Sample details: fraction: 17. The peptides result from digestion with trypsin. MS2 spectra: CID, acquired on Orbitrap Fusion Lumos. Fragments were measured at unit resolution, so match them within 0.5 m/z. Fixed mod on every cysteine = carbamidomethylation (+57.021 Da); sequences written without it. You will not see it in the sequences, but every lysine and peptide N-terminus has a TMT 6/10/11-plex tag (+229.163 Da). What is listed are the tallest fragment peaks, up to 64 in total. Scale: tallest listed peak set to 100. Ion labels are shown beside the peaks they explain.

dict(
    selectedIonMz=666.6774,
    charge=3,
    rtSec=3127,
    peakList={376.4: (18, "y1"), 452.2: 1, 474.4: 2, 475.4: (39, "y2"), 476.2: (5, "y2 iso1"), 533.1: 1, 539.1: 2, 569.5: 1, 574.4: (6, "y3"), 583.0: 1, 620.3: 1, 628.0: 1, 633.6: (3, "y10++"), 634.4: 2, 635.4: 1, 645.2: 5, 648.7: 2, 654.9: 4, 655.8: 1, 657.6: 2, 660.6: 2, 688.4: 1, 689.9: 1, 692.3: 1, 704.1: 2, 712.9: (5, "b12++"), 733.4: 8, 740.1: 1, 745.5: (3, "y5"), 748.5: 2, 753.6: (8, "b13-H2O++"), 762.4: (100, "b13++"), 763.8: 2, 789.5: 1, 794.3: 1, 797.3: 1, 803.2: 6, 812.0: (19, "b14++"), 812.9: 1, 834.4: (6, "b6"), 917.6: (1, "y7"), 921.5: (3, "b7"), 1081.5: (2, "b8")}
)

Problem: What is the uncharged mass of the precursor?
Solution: The value is 1997.010 Da, the product of (m/z − 1.00728) and 3.

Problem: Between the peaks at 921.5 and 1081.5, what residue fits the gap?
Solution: Here the gap is 160.0, a match for cysteine (C) with carbamidomethylation with its residue mass of 160.0.

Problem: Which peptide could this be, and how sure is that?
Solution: DTSSITSCGDGNVVK [confident]

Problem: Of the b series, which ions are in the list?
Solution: b6, b7, b8, b12, b13 and b14.

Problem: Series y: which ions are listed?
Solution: y1, y2, y3, y5, y7 and y10.

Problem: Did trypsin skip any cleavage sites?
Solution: The peptide contains none.